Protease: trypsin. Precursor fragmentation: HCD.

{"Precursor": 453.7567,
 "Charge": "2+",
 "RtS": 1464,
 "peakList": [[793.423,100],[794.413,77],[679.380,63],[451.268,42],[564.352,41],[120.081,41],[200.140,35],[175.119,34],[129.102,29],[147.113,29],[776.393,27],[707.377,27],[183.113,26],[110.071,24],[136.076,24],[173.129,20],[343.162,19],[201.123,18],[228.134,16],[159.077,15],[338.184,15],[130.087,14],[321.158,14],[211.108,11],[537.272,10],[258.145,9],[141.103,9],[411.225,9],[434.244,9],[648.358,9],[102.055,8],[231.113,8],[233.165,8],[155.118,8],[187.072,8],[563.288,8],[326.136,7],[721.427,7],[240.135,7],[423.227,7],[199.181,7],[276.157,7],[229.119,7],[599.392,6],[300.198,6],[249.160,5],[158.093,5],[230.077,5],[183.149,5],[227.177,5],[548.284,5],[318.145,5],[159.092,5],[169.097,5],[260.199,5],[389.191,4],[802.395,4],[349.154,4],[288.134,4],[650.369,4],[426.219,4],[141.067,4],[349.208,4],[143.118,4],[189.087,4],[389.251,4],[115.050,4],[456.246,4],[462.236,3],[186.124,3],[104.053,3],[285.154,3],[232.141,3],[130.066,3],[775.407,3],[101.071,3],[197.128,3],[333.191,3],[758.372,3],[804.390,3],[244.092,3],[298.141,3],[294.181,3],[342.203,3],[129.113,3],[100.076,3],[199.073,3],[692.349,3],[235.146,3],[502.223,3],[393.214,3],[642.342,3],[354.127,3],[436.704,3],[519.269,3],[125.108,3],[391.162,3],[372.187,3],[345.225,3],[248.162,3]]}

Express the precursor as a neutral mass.
(m/z − 1.00728) × 2 = 905.499 Da.

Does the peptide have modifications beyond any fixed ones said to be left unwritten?
None to report.

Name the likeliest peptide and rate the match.
INDILYR (very strong)

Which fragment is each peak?
mz,ion
175.119,y1 +R
338.184,y2 +Y
451.268,y3 +L
564.352,y4 +I
679.380,y5 +D
793.423,y6 +N
228.134,b2 +IN
343.162,b3 +D
456.246,b4 +I
158.093,y1-NH3
321.158,y2-NH3
434.244,y3-NH3
775.407,y6-H2O
776.393,y6-NH3
211.108,b2-NH3
326.136,b3-NH3
200.140,a2
199.181,int. IL-CO
201.123,int. DI-CO
227.177,int. IL
229.119,int. DI
230.077,int. ND
342.203,int. DIL
129.113,imm R
136.076,imm Y

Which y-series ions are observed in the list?
y1, y2, y3, y4, y5 and y6.